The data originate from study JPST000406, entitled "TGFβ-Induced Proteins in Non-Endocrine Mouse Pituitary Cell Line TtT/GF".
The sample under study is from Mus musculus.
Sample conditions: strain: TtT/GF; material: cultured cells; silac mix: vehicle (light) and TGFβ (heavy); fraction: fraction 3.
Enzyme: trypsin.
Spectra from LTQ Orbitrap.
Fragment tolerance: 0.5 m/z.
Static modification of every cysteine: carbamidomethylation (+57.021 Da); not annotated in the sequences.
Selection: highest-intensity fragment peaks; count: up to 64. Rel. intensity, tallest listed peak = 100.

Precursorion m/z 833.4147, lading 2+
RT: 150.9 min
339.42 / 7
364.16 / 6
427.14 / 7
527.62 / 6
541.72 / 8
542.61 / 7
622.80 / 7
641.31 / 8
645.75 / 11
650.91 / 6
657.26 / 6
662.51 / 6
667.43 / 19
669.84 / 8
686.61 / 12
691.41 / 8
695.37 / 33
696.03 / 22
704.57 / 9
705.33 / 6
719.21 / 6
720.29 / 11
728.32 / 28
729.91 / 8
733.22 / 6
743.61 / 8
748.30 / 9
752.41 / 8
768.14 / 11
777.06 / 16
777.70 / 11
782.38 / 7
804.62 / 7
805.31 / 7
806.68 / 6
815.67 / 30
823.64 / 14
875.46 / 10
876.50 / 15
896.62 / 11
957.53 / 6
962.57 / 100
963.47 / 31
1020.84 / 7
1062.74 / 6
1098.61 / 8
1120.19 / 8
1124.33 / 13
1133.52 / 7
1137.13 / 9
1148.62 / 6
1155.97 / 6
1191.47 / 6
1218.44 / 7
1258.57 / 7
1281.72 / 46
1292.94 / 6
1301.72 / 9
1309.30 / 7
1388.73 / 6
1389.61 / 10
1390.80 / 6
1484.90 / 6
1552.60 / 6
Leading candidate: LYGPSSVSFADDFVR[+6.0201]
Match confidence: very strong
Other contenders: none
Modifications: a heavy SILAC label on R15
Monoisotopic mass: 1664.8142 Da
Bond coverage: 9 of 14
Protein's organism: Mus musculus
Measured neutral mass: 1664.815 Da
Matched peaks: [(427.14, "y3"), (657.26, "y5"), (728.32, "y6"), (875.46, "y7"), (962.57, "y8"), (1148.62, "y10"), (1389.61, "y13"), (695.37, "y13++"), (1552.60, "y14"), (777.06, "y14++"), (704.57, "b7"), (1124.33, "b11"), (1218.44, "y11-NH3"), (768.14, "y14-H2O++"), (963.47, "y8 isotope"), (1390.80, "y13 isotope")]